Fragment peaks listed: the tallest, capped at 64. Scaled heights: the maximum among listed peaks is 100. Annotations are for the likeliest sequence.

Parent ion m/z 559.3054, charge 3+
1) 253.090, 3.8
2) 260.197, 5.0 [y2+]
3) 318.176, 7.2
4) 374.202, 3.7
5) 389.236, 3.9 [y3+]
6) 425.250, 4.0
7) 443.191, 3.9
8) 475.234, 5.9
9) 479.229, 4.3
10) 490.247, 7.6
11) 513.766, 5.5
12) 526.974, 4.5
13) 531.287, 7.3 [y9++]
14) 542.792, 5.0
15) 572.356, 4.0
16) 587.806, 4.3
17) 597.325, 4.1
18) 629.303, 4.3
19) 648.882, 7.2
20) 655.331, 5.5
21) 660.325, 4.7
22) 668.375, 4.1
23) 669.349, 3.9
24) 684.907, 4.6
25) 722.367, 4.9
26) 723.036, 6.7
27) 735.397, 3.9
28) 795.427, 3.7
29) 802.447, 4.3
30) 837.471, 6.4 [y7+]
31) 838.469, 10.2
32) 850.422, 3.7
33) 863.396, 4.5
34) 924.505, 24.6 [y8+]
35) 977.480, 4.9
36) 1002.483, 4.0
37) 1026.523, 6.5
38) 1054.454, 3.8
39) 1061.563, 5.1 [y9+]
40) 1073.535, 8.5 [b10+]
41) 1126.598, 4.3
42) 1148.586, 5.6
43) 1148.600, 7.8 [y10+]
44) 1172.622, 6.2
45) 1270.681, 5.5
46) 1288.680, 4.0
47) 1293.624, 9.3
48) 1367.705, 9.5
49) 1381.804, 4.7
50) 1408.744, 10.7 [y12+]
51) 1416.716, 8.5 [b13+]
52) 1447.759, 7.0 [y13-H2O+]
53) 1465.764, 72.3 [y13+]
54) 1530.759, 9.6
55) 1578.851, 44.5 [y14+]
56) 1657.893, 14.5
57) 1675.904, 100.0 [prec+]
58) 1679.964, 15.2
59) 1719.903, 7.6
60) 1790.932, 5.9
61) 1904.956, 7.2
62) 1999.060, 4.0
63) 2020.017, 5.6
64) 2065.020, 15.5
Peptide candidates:
#1 PLGFISHSFSLTELK [99%]
Modified residues: none
Theoretical neutral mass: 1674.8981 Da
Cleavages seen: 10 of 14
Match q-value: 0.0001
Protein: RIKEN cDNA 2700097O09 gene (2700097O09Rik, Q6PGK3)
Protein's organism: Mus musculus
Observed mass: 1674.894 Da
Residues the ladder does not order: F4-I5, F9-S10, L11-T12, L14-K15

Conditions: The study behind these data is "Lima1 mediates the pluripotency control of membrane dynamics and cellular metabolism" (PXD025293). Sample source (organism): Mus musculus. The study examines the role of Lima1 in mouse embryos and pluripotent stem cells, including its control by the naive pluripotency circuit and its function in membrane blebbing and mitochondrial energetics. This proteomics dataset identifies potential Lima1 interactors by proximity-dependent biotinylation followed by enrichment of biotinylated peptides. Protease for the digest: trypsin. Instrument | timsTOF Pro. Charge deconvolution was applied to those fragments whose charge was readable.